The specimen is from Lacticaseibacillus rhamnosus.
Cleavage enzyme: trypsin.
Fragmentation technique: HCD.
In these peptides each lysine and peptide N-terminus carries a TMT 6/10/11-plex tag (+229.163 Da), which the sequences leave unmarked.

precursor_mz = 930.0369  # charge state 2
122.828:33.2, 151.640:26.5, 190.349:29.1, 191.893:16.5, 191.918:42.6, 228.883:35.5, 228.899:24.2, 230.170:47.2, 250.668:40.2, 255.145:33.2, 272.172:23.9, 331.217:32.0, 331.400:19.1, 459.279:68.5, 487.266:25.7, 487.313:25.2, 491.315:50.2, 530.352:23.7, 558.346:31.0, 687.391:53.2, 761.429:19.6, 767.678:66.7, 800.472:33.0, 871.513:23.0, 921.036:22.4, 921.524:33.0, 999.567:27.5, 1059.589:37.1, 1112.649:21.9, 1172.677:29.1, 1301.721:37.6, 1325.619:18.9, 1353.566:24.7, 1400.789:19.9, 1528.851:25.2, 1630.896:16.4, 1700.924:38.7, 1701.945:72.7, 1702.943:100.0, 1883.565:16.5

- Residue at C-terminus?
  R, that is, arginine.

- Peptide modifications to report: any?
  No.

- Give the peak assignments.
  230.170 is tag ion; 255.145 is y2-NH3+; 272.172 is y2+; 331.217 is b1+; 459.279 is b2+; 530.352 is a3+; 558.346 is b3+; 687.391 is b4+; 800.472 is b5+; 871.513 is b6+; 921.036 is precursor-H2O++; 921.524 is precursor-NH3++; 999.567 is b7+; 1059.589 is y9+; 1112.649 is b8+; 1172.677 is y10+; 1301.721 is y11+; 1400.789 is y12+; 1528.851 is y13+

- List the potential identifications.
  TQVEIAQLQYALPR, 0.99

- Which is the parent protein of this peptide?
  GTPase HflX (hflX, A0AAP8J1B5), residues 125 to 138.

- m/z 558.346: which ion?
  For m/z 558.346, the assignment is b3+: the first 3 residues (TQV), charge 1+.

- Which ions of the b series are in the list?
  b1, b2, b3, b4, b5, b6, b7 and b8.

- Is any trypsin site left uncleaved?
  Missed cleavages: none.